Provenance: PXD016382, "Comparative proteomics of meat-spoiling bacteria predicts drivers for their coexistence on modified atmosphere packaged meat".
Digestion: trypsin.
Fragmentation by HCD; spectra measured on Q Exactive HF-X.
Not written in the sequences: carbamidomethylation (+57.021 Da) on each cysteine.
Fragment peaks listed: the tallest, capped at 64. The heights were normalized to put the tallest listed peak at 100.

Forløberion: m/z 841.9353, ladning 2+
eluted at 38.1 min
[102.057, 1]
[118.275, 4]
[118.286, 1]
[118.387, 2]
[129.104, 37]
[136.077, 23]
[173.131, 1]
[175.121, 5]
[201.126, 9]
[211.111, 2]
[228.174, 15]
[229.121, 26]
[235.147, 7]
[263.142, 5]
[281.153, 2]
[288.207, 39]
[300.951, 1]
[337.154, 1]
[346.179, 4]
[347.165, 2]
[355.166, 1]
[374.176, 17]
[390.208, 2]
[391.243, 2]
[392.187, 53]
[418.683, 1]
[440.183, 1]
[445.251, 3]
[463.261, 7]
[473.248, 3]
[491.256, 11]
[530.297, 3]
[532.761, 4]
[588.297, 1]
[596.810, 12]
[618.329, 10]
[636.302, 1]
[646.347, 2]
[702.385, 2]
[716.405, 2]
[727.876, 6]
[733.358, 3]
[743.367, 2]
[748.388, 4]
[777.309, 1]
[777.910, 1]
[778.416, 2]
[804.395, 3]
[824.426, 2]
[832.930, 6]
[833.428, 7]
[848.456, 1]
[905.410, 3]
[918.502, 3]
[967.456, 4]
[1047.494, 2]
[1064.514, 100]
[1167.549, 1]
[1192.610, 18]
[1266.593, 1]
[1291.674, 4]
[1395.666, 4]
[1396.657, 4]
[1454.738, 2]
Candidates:
1. EVYVKPYADTNDIR (prob. 0.99)
Mods: none; Theoretical neutral mass: 1681.8312 Da; Mass error: +14.8 ppm; Intensity explained: 82%; Bond coverage: 10 of 13; Source protein: Cell shape-determining protein MreC (mreC, A0AAW9K013); Protein's organism: Carnobacterium maltaromaticum
Ion assignments:
y1: 175.121
y2: 288.207
y5: 618.329
y6: 733.358
y7: 804.395
y8: 967.456
y9: 1064.514
y9++: 532.761
y10: 1192.610
y10++: 596.810
y11: 1291.674
y11++: 646.347
y12: 1454.738
y12++: 727.876
b2: 229.121
b3: 392.187
b4: 491.256
b6: 716.405
b12: 1395.666
y9-NH3: 1047.494
y10-NH3++: 588.297
b2-H2O: 211.111
b3-H2O: 374.176
b4-H2O: 473.248
a1: 102.057
a2: 201.126
a4: 463.261
p-H2O++: 832.930
VK internal: 228.174
VY-CO internal: 235.147
VY internal: 263.142
imm. Y: 136.077
p-H2O++ iso1: 833.428
b12 iso1: 1396.657